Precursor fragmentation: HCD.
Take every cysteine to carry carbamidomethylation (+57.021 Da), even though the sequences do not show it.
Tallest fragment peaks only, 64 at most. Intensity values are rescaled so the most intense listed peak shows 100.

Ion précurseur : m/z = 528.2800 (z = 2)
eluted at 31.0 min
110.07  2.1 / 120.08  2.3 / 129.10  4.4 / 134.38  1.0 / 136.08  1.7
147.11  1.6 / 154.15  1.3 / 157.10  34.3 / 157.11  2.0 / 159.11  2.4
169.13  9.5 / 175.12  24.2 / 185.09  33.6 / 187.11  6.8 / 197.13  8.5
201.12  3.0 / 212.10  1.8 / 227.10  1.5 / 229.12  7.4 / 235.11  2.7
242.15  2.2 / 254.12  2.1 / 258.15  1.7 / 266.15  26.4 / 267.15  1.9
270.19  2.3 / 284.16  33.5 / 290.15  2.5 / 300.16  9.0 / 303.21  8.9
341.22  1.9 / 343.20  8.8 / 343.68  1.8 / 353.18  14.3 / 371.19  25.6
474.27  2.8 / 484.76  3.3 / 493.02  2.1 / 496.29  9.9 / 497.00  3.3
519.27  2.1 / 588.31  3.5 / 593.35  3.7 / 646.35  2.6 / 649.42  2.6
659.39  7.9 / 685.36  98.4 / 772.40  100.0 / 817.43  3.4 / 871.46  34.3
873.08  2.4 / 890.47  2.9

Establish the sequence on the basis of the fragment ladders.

A precursor at m/z 528.2800 with charge 2+ means a neutral mass of 1054.545 Da.

Here is the y series, read from the C-terminus and starting from water plus a proton (19.018):
y1 175.12: +156.10 = R
y2 290.15: +115.03 = D
y4 474.27: +184.12 = tentatively A + L/I, order unknown
y5 588.31: +114.04 = N
y6 685.36: +97.05 = P
y7 772.40: +87.04 = S
y8 871.46: +99.06 = V
MH+ minus the last y ion: 184.09 = tentatively P + S, order unknown

b series from the N-terminal end, starting value H+ (1.007):
b2 185.09: +184.08 = tentatively P + S, order unknown
b3 284.16: +99.07 = V
b4 371.19: +87.03 = S

Combined: <gap 184.08>VSPN<gap 184.12>DR. These steps give only the mass of each gap.

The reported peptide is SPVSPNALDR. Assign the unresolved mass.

184.08 Da is SP, whose residues add up to 184.085.
184.12 Da is AL, whose residues add up to 184.121.
Whole peptide: calculated 1054.541 Da, measured 1054.545.

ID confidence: secure
Ion assignments:
175.12: y1
290.15: y2
474.27: y4
588.31: y5
685.36: y6
772.40: y7
871.46: y8
484.76: y9^2
185.09: b2
284.16: b3
371.19: b4
157.11: y1-18
266.15: b3-18
353.18: b4-18
157.10: a2
343.20: a4
519.27: precursor-18^2
159.11: internal-VS-28
169.13: internal-PV-28
187.11: internal-VS
197.13: internal-PV
201.12: internal-LD-28
212.10: internal-PN
229.12: internal-LD
300.16: internal-ALD